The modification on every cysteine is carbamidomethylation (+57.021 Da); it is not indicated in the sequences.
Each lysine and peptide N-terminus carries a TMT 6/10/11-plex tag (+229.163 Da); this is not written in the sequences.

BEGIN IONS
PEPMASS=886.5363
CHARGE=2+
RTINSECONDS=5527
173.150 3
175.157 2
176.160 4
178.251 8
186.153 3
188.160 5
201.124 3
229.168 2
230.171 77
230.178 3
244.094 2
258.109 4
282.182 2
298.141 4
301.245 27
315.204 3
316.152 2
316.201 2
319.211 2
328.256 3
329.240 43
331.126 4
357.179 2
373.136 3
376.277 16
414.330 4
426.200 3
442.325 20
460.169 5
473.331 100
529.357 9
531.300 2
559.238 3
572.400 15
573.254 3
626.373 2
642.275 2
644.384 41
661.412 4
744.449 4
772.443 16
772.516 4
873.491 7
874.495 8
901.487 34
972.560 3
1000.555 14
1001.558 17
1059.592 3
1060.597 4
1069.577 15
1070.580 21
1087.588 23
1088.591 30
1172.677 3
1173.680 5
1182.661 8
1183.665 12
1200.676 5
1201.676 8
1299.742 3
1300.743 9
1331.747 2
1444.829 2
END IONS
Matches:
#1 VISDQEVSIVPK (confidence 0.99)
PTMs: only the fixed ones; Mass error: +4.7 ppm; Share of listed intensity explained: 82%; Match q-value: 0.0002; From protein: Efflux transporter, RND family, MFP subunit (Dhaf_4521, B8FWM4); Location: 60-71; Protein's organism: Desulfitobacterium hafniense; Neutral mass: 1771.058 Da; Residues the ladder does not order: none
Fragment matches:
201.124,int IS
230.171,cleaved tag
244.094,int DQ
258.109,int QE
298.141,int ISD-H2O
301.245,a(1)
316.152,int ISD
329.240,b(1)
331.126,int SDQ
357.179,int QEV
373.136,int DQE
376.277,y(1)
414.330,a(2)
442.325,b(2)
460.169,int SDQE
473.331,y(2)
529.357,b(3)
572.400,y(3)
626.373,b(4)-H2O
644.384,b(4)
744.449,a(5)
772.443,b(5)
772.516,y(5)
873.491,a(6)
901.487,b(6)
972.560,a(7)
1000.555,b(7)
1001.558,b(7) M+1
1059.592,a(8)
1069.577,b(8)-H2O
1087.588,b(8)
1088.591,b(8) M+1
1172.677,a(9)
1182.661,b(9)-H2O
1200.676,b(9)
1299.742,b(10)

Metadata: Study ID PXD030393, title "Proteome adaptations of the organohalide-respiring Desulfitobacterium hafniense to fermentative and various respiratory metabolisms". The sample is from Desulfitobacterium hafniense DCB-2. Sample conditions: strain: DCB-2; material: cells; extract: OFF-Gel peptide fraction; fraction: 02. Peptides were produced with trypsin as the protease. The instrument was Orbitrap Fusion Lumos, and the fragmentation method was HCD.